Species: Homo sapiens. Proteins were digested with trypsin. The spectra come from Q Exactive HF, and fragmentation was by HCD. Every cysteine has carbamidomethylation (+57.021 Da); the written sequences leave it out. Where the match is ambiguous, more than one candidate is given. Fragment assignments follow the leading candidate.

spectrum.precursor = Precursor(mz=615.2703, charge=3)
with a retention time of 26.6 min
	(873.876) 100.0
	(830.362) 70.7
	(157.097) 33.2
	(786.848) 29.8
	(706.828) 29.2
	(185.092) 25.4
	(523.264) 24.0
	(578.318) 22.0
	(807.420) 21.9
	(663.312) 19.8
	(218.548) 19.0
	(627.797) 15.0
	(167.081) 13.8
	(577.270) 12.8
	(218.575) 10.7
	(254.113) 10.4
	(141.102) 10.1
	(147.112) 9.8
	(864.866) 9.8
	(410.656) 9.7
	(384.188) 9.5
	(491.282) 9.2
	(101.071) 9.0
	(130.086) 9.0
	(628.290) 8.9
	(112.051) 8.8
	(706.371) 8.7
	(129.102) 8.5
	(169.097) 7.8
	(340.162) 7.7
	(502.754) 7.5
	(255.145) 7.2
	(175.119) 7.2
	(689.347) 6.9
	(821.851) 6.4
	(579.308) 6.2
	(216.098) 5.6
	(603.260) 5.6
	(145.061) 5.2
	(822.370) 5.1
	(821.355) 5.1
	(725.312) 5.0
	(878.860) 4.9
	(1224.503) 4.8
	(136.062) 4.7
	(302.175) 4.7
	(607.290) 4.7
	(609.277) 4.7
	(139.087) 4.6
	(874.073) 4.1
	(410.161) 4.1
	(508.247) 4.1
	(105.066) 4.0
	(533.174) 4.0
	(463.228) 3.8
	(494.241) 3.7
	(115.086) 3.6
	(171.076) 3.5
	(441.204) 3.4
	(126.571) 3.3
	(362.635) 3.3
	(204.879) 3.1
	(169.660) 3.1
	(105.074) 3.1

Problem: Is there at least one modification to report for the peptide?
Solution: None.

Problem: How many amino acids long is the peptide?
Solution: 17 amino acid residues.

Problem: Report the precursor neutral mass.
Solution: Evaluating 3 × (m/z − 1.00728) gives 1842.789 Da.

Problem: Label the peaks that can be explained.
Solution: {"101.071": "imm Q", "157.097": "a2+", "167.081": "b2-H2O+", "175.119": "y1+", "185.092": "b2+", "216.098": "int. TN", "254.113": "b3-H2O+", "523.264": "y4+", "577.270": "y10++", "609.277": "prec-H2O+++", "627.797": "y11++", "663.312": "y12++", "706.828": "y13++", "725.312": "y6+", "786.848": "y14++", "821.355": "y15-H2O++", "821.851": "y15-NH3++", "830.362": "y15++", "864.866": "y16-H2O++", "873.876": "y16++"}

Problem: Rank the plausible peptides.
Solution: PSSCSATGTNRSDQYGR
Estimated confidence: confident

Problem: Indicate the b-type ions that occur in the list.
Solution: b2.

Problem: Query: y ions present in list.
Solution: y1, y4, y6, y10, y11, y12, y13, y14, y15 and y16.

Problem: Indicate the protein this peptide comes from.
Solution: Protease 1 (P15636, Achromobacter lyticus), residues 418 to 434.